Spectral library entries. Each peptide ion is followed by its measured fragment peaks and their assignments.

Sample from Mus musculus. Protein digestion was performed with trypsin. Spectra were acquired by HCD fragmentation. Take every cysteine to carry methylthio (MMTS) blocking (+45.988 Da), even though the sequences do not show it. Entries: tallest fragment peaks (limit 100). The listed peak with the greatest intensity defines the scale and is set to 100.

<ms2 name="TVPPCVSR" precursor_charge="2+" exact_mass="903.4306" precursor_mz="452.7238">
<mass_to_charge>70.066 72.081 74.061 84.045 84.081 86.094 86.097 87.056 88.040 89.071 101.071 102.055 104.053 110.072 114.092 115.087 120.081 126.055 127.050 129.102 130.086 133.061 136.076 138.066 143.118 147.113 155.081 157.133 159.076 159.092 159.113 166.050 166.061 169.097 169.134 171.113 172.072 173.129 175.119 181.060 183.076 183.113 185.165 187.108 197.129 200.103 201.087 201.123 211.108 211.144 212.102 223.074 235.107 235.119 244.166 246.181 255.145 257.140 260.197 267.149 272.173 285.135 303.288 303.310 304.138 305.171 316.113 343.161 352.664 359.203 377.221 383.240 407.229 422.191 423.670 432.224 443.737 472.288 474.201 480.750 510.216 532.289 554.272 572.754 604.348 607.270 609.335 619.357 696.368 704.322 704.385 719.374 726.383 766.425</mass_to_charge>
<height>47 38 3 6 8 1 33 3 2 8 5 2 1 41 1 2 10 1 1 15 7 1 8 1 7 10 1 3 1 1 40 3 1 1 10 4 1 48 9 1 6 1 5 8 6 6 1 13 3 1 1 1 1 6 1 4 4 9 1 1 1 7 5 4 22 1 2 3 100 1 1 1 4 3 3 3 1 1 3 6 4 1 1 1 3 26 3 9 4 18 1 9 1 5</height>
<ann>"immonium P" "immonium V" "a1" "" "" "" "" "" "" "" "" "" "" "" "" "" "" "" "" "" "" "" "" "" "" "" "" "" "" "" "int VS-CO" "" "" "int VS-H2O" "int VP-CO" "" "" "a2" "y1" "" "" "b2-H2O" "" "int VS" "int VP" "" "" "b2" "" "" "" "" "" "" "" "" "" "" "" "" "" "" "" "" "y5^2" "" "" "" "y6^2" "" "b4-H2O" "" "" "" "" "" "" "" "" "" "y4" "" "" "" "" "y5" "" "" "" "y6" "" "" "" ""</ann>
</ms2>
Estimated probability: 85%

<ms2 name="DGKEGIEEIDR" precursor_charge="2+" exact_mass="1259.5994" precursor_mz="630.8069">
<mass_to_charge>101.071 101.108 102.055 106.716 110.071 112.087 129.097 129.102 129.108 130.065 130.086 136.076 147.113 157.108 159.092 170.092 171.076 175.119 185.092 186.124 187.086 188.103 195.113 196.108 198.087 208.044 208.057 208.065 208.073 208.080 212.139 213.123 215.139 216.097 230.149 240.134 248.160 255.145 258.145 271.151 272.173 283.139 288.083 290.145 301.150 303.295 315.166 343.209 361.243 402.197 403.229 412.182 428.253 430.193 434.166 450.213 458.236 483.232 487.214 491.245 523.279 532.272 536.271 544.783 547.324 548.327 557.280 565.264 572.305 573.293 582.290 590.315 600.298 621.326 621.816 661.306 685.348 712.337 729.337 774.393 777.434 831.420 861.468 870.419 871.422 883.446 898.415 899.419 923.466 942.453 948.501 960.463 970.447 983.505 984.506 1011.501 1012.503 1045.555 1112.542 1113.548</mass_to_charge>
<height>2 2 3 2 3 2 2 100 2 7 8 2 20 2 33 4 5 29 2 16 2 3 3 4 8 18 6 3 2 2 2 5 2 4 8 2 35 17 2 2 5 21 1 3 10 11 2 34 6 1 6 13 2 22 2 5 25 10 7 5 6 11 2 16 2 2 5 2 2 28 2 5 6 5 24 24 2 26 2 10 5 76 5 2 9 2 11 34 2 9 5 73 2 2 15 5 20 14 2 7</height>
<ann>"" "immonium K" "immonium E" "" "" "immonium R-NH3" "" "" "" "" "" "" "" "y1-H2O" "" "" "" "y1" "" "" "" "" "" "" "" "" "" "" "" "" "" "" "" "" "" "" "" "" "" "" "" "b3-H2O" "" "y2" "b3" "" "int GKE" "" "" "a4" "y3" "b4-H2O" "int KEGI" "b4" "" "" "" "" "b5" "" "" "y4" "y9-NH3^2" "y9^2" "" "" "" "" "a6" "y10^2" "b6-H2O" "" "b6" "" "" "" "" "" "b7" "y6" "" "y7" "" "" "" "" "" "" "" "y8-H2O" "" "y8" "" "" "" "" "" "" "" ""</ann>
</ms2>
Estimated probability: 99%

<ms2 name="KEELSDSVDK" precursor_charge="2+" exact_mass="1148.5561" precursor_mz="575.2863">
<mass_to_charge>147.113 158.964 175.119 178.224 195.113 197.165 200.104 201.124 203.067 209.092 213.124 218.150 222.124 226.118 227.102 229.118 240.134 241.118 244.129 245.114 246.182 258.145 259.092 262.126 262.140 290.147 328.198 329.181 330.185 346.209 347.212 349.118 351.166 354.166 354.433 357.177 358.179 361.210 369.177 370.160 372.674 377.794 387.187 389.167 393.183 398.200 428.215 429.218 436.272 438.841 438.871 448.240 451.725 460.295 472.277 483.243 484.244 500.273 504.194 508.340 511.289 517.707 526.289 532.227 543.282 557.273 557.768 563.267 566.282 566.772 587.305 613.283 632.290 650.299 674.337 676.273 685.308 702.330 742.328 745.368 746.320 754.325 763.383 771.350 772.334 789.361 840.393 853.395 860.440 870.419 871.406 874.414 888.432 892.425 904.388 985.447 986.438 1003.456 1021.467 1031.453</mass_to_charge>
<height>28 6 4 6 2 1 1 1 1 1 5 7 4 5 1 4 24 8 7 2 1 10 2 1 44 2 1 1 2 2 2 1 1 1 1 6 9 5 2 5 1 1 8 1 1 1 2 5 4 6 1 33 1 6 2 1 1 8 2 1 2 1 1 1 12 4 8 9 13 81 2 1 1 39 2 1 4 21 2 2 2 2 30 4 2 9 2 2 3 5 4 13 14 77 3 4 5 45 100 5</height>
<ann>"y1" "" "" "" "" "" "" "int LS" "int SD" "" "" "" "" "" "" "" "b2-H2O" "b2-NH3" "y2-H2O" "y2-NH3" "" "b2" "int EE" "" "y2" "" "" "" "" "" "" "" "" "" "" "" "" "y3" "b3-H2O" "b3-NH3" "" "" "b3" "int SDSV" "" "" "" "" "" "" "" "y4" "" "" "a4" "b4-NH3" "" "b4" "" "" "" "" "" "" "" "" "" "y5" "precursor-H2O^2" "precursor-NH3^2" "b5" "" "y6-H2O" "y6" "a6" "" "b6-NH3" "b6" "" "y7-H2O" "" "" "y7" "b7-H2O" "b7-NH3" "b7" "" "" "a8" "b8-H2O" "b8-NH3" "y8-H2O" "b8" "y8" "" "b9-H2O" "b9-NH3" "b9" "y9" ""</ann>
</ms2>
Estimated probability: 99%

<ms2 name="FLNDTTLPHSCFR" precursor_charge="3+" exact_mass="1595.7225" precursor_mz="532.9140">
<mass_to_charge>74.061 84.045 84.081 86.097 87.056 88.035 88.040 101.071 102.055 104.053 110.071 112.087 120.076 120.077 120.081 120.088 129.102 132.102 136.076 141.102 143.118 146.060 147.113 157.133 158.060 159.092 161.038 166.087 173.128 175.119 183.113 184.072 185.092 187.071 187.090 187.144 199.181 201.123 202.082 209.042 213.051 213.087 215.139 226.155 228.134 230.077 233.165 235.093 235.119 237.036 243.134 244.166 245.186 261.160 270.144 272.176 282.108 288.155 288.203 298.176 300.119 300.171 301.187 303.304 313.115 331.125 332.218 339.136 348.141 353.133 355.236 357.178 379.121 383.228 387.662 396.151 396.667 397.137 414.163 416.262 471.186 510.221 515.332 524.352 545.249 558.216 586.367 602.321 651.284 695.276 712.350 715.408 744.142 763.362 764.369 792.327 802.466 828.494 905.413 1006.461</mass_to_charge>
<height>4 2 6 71 5 1 1 2 4 1 7 1 2 1 100 1 7 2 6 7 2 1 6 2 4 4 4 2 32 11 2 2 4 2 2 5 2 45 2 5 1 2 6 1 2 9 46 12 5 7 5 11 6 7 23 2 2 13 1 2 5 2 5 15 2 2 4 2 8 2 3 4 1 10 4 6 15 3 10 5 1 2 5 1 1 11 13 2 1 7 2 12 2 1 4 64 6 6 4 4</height>
<ann>"immonium T" "" "" "immonium L/I" "immonium N" "" "immonium D" "" "" "" "immonium H" "immonium R-NH3" "" "" "immonium F" "" "" "" "" "" "" "" "" "" "" "" "" "" "" "y1" "" "" "" "" "" "int TL-CO" "" "" "int ND-CO" "int SC-CO" "" "" "int TL" "" "int LN" "int ND" "a2" "" "int PH" "int SC" "" "" "" "b2" "" "" "" "" "" "" "" "" "" "" "int NDT-H2O" "int NDT" "" "y5-H2O^2" "y5^2" "" "" "" "" "" "y6-H2O^2" "" "y6^2" "" "" "" "y3" "" "" "" "y9-H2O^2" "y4" "" "" "" "y5" "" "" "" "" "" "y6" "" "" "y7" "y8"</ann>
</ms2>
Estimated probability: 99%

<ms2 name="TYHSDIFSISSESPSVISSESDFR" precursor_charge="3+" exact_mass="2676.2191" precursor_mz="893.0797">
<mass_to_charge>157.060 157.096 167.081 173.128 175.071 175.118 178.225 185.092 185.165 199.070 199.107 199.180 201.123 213.159 217.082 227.102 235.093 240.097 244.164 254.113 266.149 268.091 270.143 284.160 286.103 304.113 311.134 322.187 323.207 326.170 343.233 353.182 373.134 391.146 402.177 413.202 437.214 484.277 489.208 524.247 566.367 567.266 576.272 604.235 612.297 653.290 689.323 699.312 713.433 714.437 717.321 727.822 740.320 786.444 786.947 827.352 827.506 827.522 836.394 861.410 864.388 933.409 940.437 951.422 973.586 974.588 1007.519 1039.500 1046.495 1064.504 1073.523 1073.663 1074.511 1076.140 1126.536 1133.524 1151.540 1160.689 1202.542 1205.582 1206.585 1220.552 1223.589 1238.568 1239.559 1246.719 1247.726 1310.621 1314.675 1346.791 1349.599 1367.604 1381.824 1436.630 1439.663 1454.633 1475.827 1526.694 1572.885 1613.727</mass_to_charge>
<height>3 6 7 6 3 8 18 15 9 8 3 6 9 6 10 18 3 5 6 8 10 3 5 14 9 6 6 58 6 14 5 3 6 5 10 6 3 3 6 13 27 3 5 16 15 11 7 5 8 8 26 3 24 7 60 89 4 3 5 6 26 35 81 26 8 14 3 25 30 14 4 7 3 3 21 8 13 7 5 6 7 7 100 3 3 8 20 36 9 7 7 6 7 10 8 13 3 6 16 7</height>
<ann>"int SS-H2O" "int SP-CO" "int SP-H2O" "int SI-CO" "int SS" "y1" "" "int SP" "int VI-CO" "int SE-H2O" "" "" "int SI" "int VI" "int SE" "" "" "" "" "y4-NH3^2" "int PSV-H2O" "" "" "int PSV" "int SSE-H2O" "int SSE" "" "y2" "" "" "" "" "" "int SSES" "b3" "" "y3" "int PSVIS" "b4" "y4" "" "b10-H2O^2" "b10^2" "b5" "y11^2" "y5" "a6" "b6-H2O" "" "" "b6" "b13^2" "y6" "" "" "y7" "" "" "a7" "" "b7" "b8-H2O" "y8" "b8" "" "" "" "y9" "b9-H2O" "b9" "" "" "" "" "y10" "b10-H2O" "b10" "" "" "y11-H2O" "y11-H2O 13C" "b11-H2O" "y11" "b11" "" "" "" "y12" "" "" "b12-H2O" "b12" "" "b13-H2O" "y13" "b13" "" "y14" "" "y15"</ann>
</ms2>
Estimated probability: 99%